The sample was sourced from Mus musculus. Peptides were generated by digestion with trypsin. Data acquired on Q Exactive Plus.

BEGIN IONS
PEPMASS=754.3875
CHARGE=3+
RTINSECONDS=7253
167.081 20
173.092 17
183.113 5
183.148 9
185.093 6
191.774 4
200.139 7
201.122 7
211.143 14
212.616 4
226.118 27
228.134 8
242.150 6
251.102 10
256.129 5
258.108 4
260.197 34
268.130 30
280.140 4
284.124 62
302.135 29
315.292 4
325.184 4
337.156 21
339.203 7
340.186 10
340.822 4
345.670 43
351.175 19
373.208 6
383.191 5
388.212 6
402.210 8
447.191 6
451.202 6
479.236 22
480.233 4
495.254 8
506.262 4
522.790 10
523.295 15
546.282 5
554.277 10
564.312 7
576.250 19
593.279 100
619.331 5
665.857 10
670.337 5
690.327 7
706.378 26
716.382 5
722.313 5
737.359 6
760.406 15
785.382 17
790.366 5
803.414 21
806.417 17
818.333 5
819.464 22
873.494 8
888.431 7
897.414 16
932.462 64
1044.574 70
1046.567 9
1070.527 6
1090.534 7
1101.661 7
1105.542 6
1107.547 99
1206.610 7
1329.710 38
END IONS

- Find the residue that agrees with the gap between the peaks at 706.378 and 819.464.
  The interval measures 113.086 and matches leucine or isoleucine (L/I), residue mass 113.084.

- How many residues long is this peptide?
  21 residues in total.

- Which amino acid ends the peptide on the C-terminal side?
  The residue is lysine (K).

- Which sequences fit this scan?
  AAHAQNPLEPSTPQLSLMDIK
Match confidence: 90%
Also possible: none in contention

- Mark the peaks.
  167.081 [int. PS-H2O], 183.113 [int. LS-H2O], 183.148 [int. PL-CO], 185.093 [int. PS], 201.122 [int. LS], 211.143 [int. PL], 226.118 [int. PQ], 242.150 [int. QL], 260.197 [y2], 280.140 [b3], 325.184 [int. NPL], 337.156 [b7-NH3++], 339.203 [int. PQL], 340.186 [int. PLE], 345.670 [b7++], 351.175 [b4], 383.191 [int. PSTP], 402.210 [b8++], 447.191 [int. SLMD], 451.202 [int. HAQN], 479.236 [b5], 506.262 [y4], 522.790 [y9++], 564.312 [y10-H2O++], 576.250 [b6-NH3], 593.279 [b6], 690.327 [b7], 706.378 [y6], 803.414 [b8], 819.464 [y7], 932.462 [b9], 1044.574 [y9], 1329.710 [y12]

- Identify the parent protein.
  Tumor necrosis factor alpha-induced protein 3 (Tnfaip3, Q60769), residues 366 to 386.

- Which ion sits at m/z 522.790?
  m/z 522.790 corresponds to y9++, i.e. the last 9 residues (PQLSLMDIK), charge 2+.

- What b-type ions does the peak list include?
  b3, b4, b5, b6, b7, b8 and b9.